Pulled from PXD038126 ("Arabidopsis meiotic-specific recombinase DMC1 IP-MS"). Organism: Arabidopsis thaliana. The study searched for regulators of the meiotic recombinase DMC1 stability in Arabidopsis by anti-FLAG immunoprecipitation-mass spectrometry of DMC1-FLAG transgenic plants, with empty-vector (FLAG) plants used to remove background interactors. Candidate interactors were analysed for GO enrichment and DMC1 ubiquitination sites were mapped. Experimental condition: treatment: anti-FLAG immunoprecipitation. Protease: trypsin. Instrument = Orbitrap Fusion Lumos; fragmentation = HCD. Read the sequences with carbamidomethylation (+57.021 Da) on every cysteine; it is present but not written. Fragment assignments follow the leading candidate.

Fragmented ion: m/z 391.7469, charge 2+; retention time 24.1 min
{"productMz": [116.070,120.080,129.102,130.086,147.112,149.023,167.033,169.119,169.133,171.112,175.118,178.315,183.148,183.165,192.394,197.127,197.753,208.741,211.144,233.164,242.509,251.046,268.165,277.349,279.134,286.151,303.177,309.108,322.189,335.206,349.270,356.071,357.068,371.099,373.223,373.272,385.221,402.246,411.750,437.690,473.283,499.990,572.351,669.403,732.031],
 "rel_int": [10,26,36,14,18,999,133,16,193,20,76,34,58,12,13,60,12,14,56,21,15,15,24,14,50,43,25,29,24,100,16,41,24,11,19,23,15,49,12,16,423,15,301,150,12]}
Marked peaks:
175.118 → y1 +R
303.177 → y2 +Q
402.246 → y3 +V
473.283 → y4 +A
572.351 → y5 +V
669.403 → y6 +P
335.206 → y6++
211.144 → b2 +LP
286.151 → y2-NH3
385.221 → y3-NH3
183.148 → a2
268.165 → internal PVA
Proposed peptide: LPVAVQR
Confidence in the match: confident
Not ruled out: none
Mods: none | Elemental formula: C35H63N11O9 | Calculated mass: 781.4810 Da | Error: -2.3 ppm | Intensity explained: 40% | Bond coverage: 6 of 6 | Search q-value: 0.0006 | Stretches of unproven order: none